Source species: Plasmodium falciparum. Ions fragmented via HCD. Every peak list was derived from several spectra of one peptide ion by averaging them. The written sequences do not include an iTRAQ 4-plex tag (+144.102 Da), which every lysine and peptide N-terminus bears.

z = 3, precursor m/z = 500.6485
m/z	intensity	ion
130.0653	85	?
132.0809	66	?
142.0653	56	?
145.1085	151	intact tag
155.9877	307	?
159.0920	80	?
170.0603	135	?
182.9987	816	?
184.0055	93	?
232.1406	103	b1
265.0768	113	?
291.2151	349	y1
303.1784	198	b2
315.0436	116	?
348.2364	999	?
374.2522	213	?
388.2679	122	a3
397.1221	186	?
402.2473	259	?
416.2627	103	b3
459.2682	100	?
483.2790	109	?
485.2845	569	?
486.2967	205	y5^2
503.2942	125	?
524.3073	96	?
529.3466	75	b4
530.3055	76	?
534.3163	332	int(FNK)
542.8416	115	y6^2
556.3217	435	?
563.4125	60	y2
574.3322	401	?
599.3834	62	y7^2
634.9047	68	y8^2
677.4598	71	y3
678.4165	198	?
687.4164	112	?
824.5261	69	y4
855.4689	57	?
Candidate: SALIFFNKK - 0.99
Modified residues: only the fixed ones; Monoisotopic mass: 1498.9237 Da; Explained intensity: 26%; Backbone bonds with an ion: 8 of 8; Taxon: Plasmodium falciparum; Order not fixed by the main ion series: none